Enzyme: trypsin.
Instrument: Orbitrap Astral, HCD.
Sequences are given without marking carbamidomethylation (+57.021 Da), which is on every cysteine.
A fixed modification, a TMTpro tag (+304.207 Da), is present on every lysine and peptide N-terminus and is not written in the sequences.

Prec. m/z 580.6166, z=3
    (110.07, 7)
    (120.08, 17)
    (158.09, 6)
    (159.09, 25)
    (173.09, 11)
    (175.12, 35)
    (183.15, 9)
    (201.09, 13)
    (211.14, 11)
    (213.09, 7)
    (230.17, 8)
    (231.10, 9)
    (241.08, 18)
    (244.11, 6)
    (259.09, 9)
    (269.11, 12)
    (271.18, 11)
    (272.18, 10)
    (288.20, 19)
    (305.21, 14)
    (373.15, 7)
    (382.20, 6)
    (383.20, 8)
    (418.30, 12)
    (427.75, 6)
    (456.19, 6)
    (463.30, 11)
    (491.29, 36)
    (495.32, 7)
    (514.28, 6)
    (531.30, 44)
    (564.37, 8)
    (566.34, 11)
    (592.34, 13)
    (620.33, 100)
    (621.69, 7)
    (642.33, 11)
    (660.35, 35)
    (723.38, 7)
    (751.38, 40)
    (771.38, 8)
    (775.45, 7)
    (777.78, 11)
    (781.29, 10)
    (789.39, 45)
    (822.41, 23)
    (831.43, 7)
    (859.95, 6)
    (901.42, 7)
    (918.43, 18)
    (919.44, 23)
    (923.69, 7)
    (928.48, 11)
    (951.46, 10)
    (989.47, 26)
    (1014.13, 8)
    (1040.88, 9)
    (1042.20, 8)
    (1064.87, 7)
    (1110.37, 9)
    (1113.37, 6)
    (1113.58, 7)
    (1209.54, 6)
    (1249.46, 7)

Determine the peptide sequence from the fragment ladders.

For the precursor at m/z 580.6166 in charge state 3+, the neutral mass is 1738.828 Da.

The y ladder begins at 19.018 (water plus a proton) and is read from the C-terminus:
y1 175.12: +156.10 = R
y2 288.20: +113.08 = L/I
y4 531.30: +243.10 = maybe D + Q, or E + N, or G + W; order not shown
y5 660.35: +129.05 = E
y6 789.39: +129.04 = E
y7 918.43: +129.04 = E
y8 989.47: +71.04 = A
From the last y ion to the intact peptide (MH+): 750.37 = a gap, not read here

b series (read from the N-terminus; start 1.007, a proton):
b1 491.29: +490.28 = W with the terminal +304.21
b2 620.33: +129.04 = E
b3 751.38: +131.05 = M
b4 822.41: +71.03 = A
b? 1209.54: +387.13 = a gap, not read here

Combined: WEMAEEE<gap 243.10>LR. These steps give only the mass of each gap. Leu and Ile weigh the same, so both are written L.

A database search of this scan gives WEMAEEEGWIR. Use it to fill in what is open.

GW accounts for the 243.10 gap (calc. 243.101).
Calculated mass 1738.831 Da; observed 1738.828 Da.

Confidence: 99%
Ions assigned: 175.12 is y1, 288.20 is y2, 531.30 is y4, 660.35 is y5, 789.39 is y6, 918.43 is y7, 989.47 is y8, 491.29 is b1, 620.33 is b2, 751.38 is b3, 822.41 is b4, 1209.54 is b7, 158.09 is y1-NH3, 271.18 is y2-NH3, 514.28 is y4-NH3, 642.33 is y5-H2O, 771.38 is y6-H2O, 463.30 is a1, 592.34 is a2, 723.38 is a3, 173.09 is int AE-CO, 201.09 is int AE, 231.10 is int EE-CO, 241.08 is int EE-H2O, 244.11 is int GW, 259.09 is int EE, 159.09 is imm(W), 305.21 is intact tag